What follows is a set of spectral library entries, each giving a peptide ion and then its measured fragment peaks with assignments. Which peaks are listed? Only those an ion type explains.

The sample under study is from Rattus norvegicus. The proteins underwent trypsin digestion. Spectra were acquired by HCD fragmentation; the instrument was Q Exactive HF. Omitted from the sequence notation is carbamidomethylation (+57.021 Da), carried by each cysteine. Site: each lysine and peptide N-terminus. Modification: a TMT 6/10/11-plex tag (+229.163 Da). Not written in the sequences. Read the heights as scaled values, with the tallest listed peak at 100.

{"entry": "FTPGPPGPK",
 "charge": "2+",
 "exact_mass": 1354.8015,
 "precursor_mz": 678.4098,
 "mz_array": [120.081, 230.171, 349.244, 362.732, 376.277, 377.239, 439.767, 450.296, 460.278, 473.331, 478.287, 490.290, 530.353, 627.404, 632.363, 669.402, 724.458, 781.478, 878.532, 883.495, 979.582],
 "intensity_array": [4, 100, 13, 17, 23, 53, 8, 15, 4, 21, 98, 10, 11, 27, 24, 21, 42, 25, 100, 8, 15],
 "annotation": ["imm. F", "intact tag", "a1", "y5++", "y1", "b1", "y7++", "a2", "b2-H2O", "y2", "b2", "y8++", "y3", "y4", "b4", "prec-H2O++", "y5", "y6", "y7", "b7", "y8"]}
ID confidence: high, 99%

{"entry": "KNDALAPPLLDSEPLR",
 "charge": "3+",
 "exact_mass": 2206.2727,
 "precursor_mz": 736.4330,
 "mz_array": [175.119, 230.170, 385.257, 408.753, 444.272, 500.816, 520.296, 536.332, 568.821, 584.860, 601.333, 803.982, 1039.578, 1071.660, 1136.633, 1207.676, 1391.792],
 "intensity_array": [20, 40, 12, 63, 31, 55, 11, 100, 65, 9, 32, 8, 34, 48, 58, 10, 10],
 "annotation": ["y1", "intact tag", "y3", "b3++", "b4++", "b5++", "y9++", "b6++", "y10++", "b7++", "y5", "b11++", "y9", "b6", "y10", "y11", "y13"]}
ID confidence: high, 99%

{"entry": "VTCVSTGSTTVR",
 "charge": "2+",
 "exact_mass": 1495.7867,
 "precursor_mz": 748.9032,
 "mz_array": [112.087, 158.093, 175.119, 201.122, 230.171, 257.161, 274.187, 301.244, 329.239, 430.289, 563.304, 590.318, 603.313, 620.333, 689.396, 721.387, 739.896, 776.419, 808.410, 877.466, 907.489, 934.499, 1021.518, 1067.521, 1122.577, 1168.562, 1205.615, 1223.615, 1294.692, 1304.663, 1322.677],
 "intensity_array": [6, 8, 91, 8, 100, 16, 9, 56, 89, 21, 9, 18, 9, 13, 29, 11, 44, 15, 31, 12, 15, 7, 13, 25, 10, 99, 10, 13, 7, 10, 19],
 "annotation": ["imm. R-NH3", "y1-NH3", "y1", "int(TV)", "intact tag", "y2-NH3", "y2", "a1", "b1", "b2", "y5", "b3", "y6-NH3", "y6", "b4", "y7", "prec-H2O++", "b5", "y8", "b6", "y9", "b7", "b8", "y10", "b9", "y11", "b10-H2O", "b10", "a11", "b11-H2O", "b11"]}
ID confidence: high, 99%

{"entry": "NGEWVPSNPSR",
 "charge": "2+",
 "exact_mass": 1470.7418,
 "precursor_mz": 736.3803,
 "mz_array": [112.088, 175.119, 230.171, 281.126, 299.136, 316.219, 342.178, 344.213, 359.204, 401.238, 502.286, 530.280, 640.304, 657.330, 716.358, 727.373, 727.870, 756.411, 787.438, 815.427, 942.486, 999.521, 1071.537, 1113.559, 1128.561, 1297.648],
 "intensity_array": [9, 52, 100, 7, 8, 10, 36, 23, 22, 9, 11, 51, 24, 71, 43, 51, 79, 14, 19, 95, 40, 8, 7, 24, 20, 14],
 "annotation": ["imm. R-NH3", "y1", "intact tag", "int(PSN-H2O)", "int(PSN)", "a1", "y3-NH3", "b1", "y3", "b2", "a3", "b3", "y6-NH3", "y6", "b4", "prec-H2O++", "prec-NH3++", "y7", "a5", "b5", "y8", "b7", "y9", "b8", "y10", "b10"]}
ID confidence: high, 99%

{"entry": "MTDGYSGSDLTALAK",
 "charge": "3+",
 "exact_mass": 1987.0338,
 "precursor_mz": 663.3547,
 "mz_array": [136.076, 230.171, 376.276, 447.315, 560.400, 577.287, 631.446, 634.313, 732.471, 797.372, 884.410, 941.427, 1028.459, 1143.483],
 "intensity_array": [17, 100, 79, 79, 35, 10, 21, 16, 27, 27, 11, 7, 7, 26],
 "annotation": ["imm. Y", "intact tag", "y1", "y2", "y3", "b3", "y4", "b4", "y5", "b5", "b6", "b7", "b8", "b9"]}
ID confidence: high, 99%